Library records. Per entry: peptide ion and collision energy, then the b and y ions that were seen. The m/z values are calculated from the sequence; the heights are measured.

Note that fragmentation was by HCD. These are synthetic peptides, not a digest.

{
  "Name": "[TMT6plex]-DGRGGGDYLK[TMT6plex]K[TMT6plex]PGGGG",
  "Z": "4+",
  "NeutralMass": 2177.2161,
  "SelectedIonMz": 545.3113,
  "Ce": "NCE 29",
  "mz": [279.664, 308.174, 344.156, 345.197, 351.211, 365.196, 422.709, 445.611, 483.954, 493.277, 504.241, 529.840, 586.382, 593.009, 612.016, 612.363, 667.913, 701.414, 725.427, 753.938, 810.959],
  "intensity": [14, 1, 14, 54, 1, 2, 61, 1, 1, 5, 4, 8, 6, 1, 95, 100, 37, 3, 3, 2, 6],
  "ann": ["b(3) 2+", "b(4) 2+", "y(5)", "b(1)", "y(6) 2+", "b(6) 2+", "b(7) 2+", "y(9) 3+", "y(10) 3+", "b(10) 3+", "b(8) 2+", "y(7) 2+", "y(8) 2+", "y(14) 3+", "y(15) 3+", "b(11) 3+", "y(9) 2+", "y(6)", "y(10) 2+", "y(11) 2+", "y(13) 2+"]
}

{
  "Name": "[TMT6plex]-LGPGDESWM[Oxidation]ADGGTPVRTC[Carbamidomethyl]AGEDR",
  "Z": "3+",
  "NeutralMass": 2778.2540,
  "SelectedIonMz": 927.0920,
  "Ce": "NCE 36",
  "mz": [175.119, 290.146, 343.254, 400.276, 476.210, 547.247, 554.350, 580.777, 631.301, 659.812, 669.377, 688.323, 707.278, 745.836, 781.355, 798.419, 808.325, 885.452, 991.428, 1055.949, 1071.531, 1190.500, 1218.566, 1219.011, 1245.565, 1303.078, 1375.638, 1404.630],
  "intensity": [32, 22, 20, 12, 2, 3, 3, 10, 1, 2, 23, 100, 4, 3, 4, 9, 6, 13, 2, 3, 7, 2, 2, 3, 3, 3, 4, 5],
  "ann": ["y(1)", "y(2)", "b(1)", "b(2)", "y(4)", "y(5)", "b(4)", "y(10) 2+", "y(11) 2+", "y(12) 2+", "b(5)", "y(13) 2+", "y(6)", "y(14) 2+", "y(15) 2+", "b(6)", "y(7)", "b(7)", "y(18) 2+", "y(19) 2+", "b(8)", "y(22) 2+", "b(9)", "y(23) 2+", "b(22) 2+", "b(23) 2+", "y(13)", "b(11)"]
}

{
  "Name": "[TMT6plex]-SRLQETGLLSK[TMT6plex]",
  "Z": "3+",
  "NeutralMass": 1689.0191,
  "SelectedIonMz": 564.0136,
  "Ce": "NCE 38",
  "mz": [237.155, 288.700, 293.697, 317.202, 357.727, 376.276, 422.248, 463.308, 472.772, 501.283, 557.825, 576.392, 586.387, 614.367, 657.883, 689.476, 714.446, 746.497, 843.489, 847.545, 944.536, 976.588, 1001.558, 1114.642, 1227.726, 1314.758],
  "intensity": [11, 2, 4, 2, 6, 29, 19, 100, 12, 32, 48, 65, 6, 22, 8, 9, 2, 18, 3, 12, 1, 3, 7, 8, 3, 1],
  "ann": ["b(2) 2+", "y(3) 2+", "b(3) 2+", "b(1)", "b(4) 2+", "y(1)", "b(5) 2+", "y(2)", "b(6) 2+", "b(7) 2+", "b(8) 2+", "y(3)", "b(3)", "b(9) 2+", "b(10) 2+", "y(4)", "b(4)", "y(5)", "b(5)", "y(6)", "b(6)", "y(7)", "b(7)", "b(8)", "b(9)", "b(10)"]
}

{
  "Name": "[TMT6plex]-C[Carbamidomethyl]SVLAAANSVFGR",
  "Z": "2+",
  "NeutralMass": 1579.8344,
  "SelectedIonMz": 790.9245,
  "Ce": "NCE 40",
  "mz": [175.119, 232.140, 379.209, 390.201, 477.233, 478.277, 565.309, 576.301, 679.352, 689.385, 750.389, 760.422, 821.426, 831.460, 892.464, 902.497, 1005.548, 1016.540, 1103.572, 1104.616, 1191.648, 1406.730],
  "intensity": [74, 20, 22, 65, 78, 5, 14, 85, 12, 92, 13, 100, 24, 65, 40, 34, 44, 18, 14, 23, 39, 12],
  "ann": ["y(1)", "y(2)", "y(3)", "b(1)", "b(2)", "y(4)", "y(5)", "b(3)", "y(6)", "b(4)", "y(7)", "b(5)", "y(8)", "b(6)", "y(9)", "b(7)", "y(10)", "b(8)", "b(9)", "y(11)", "y(12)", "b(12)"]
}